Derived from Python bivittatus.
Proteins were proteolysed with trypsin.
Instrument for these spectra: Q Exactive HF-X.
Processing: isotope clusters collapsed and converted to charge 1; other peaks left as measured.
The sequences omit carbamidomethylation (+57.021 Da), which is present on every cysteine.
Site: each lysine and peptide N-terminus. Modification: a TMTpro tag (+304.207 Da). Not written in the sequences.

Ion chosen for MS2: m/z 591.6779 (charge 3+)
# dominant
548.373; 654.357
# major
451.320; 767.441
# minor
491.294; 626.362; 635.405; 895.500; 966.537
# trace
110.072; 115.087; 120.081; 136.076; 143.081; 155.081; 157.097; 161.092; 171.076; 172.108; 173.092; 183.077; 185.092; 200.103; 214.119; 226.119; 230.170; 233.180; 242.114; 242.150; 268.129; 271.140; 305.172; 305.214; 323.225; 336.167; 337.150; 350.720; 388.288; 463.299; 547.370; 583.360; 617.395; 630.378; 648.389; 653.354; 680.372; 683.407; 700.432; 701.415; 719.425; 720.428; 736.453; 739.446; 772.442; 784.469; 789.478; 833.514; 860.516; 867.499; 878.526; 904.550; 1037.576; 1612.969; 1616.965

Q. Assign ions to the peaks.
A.
451.320 y1
548.373 y2
635.405 y3
736.453 y4
878.526 y6
491.294 b1
654.357 b2
767.441 b3
895.500 b4
966.537 b5
1037.576 b6
617.395 y3-H2O
719.425 y4-NH3
789.478 y5-H2O
860.516 y6-H2O
463.299 a1
626.362 a2
739.446 a3
867.499 a4
115.087 internal AA-CO
143.081 internal AA
155.081 internal AT-H2O
157.097 internal SP-CO
172.108 internal QA-CO
173.092 internal AT
185.092 internal SP
200.103 internal QA
242.150 internal IQ
271.140 internal QAA
136.076 imm(Y)
305.214 intact tag

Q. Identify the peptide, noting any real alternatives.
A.
1. WYIQAATSPK: firm, 99%

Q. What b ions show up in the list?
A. b1, b2, b3, b4, b5 and b6.

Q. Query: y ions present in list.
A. y1, y2, y3, y4 and y6.

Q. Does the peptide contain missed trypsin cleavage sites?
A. None present.

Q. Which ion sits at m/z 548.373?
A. Ion: y2. m/z: 548.373. Corresponds to the last 2 residues (PK), charge 1+.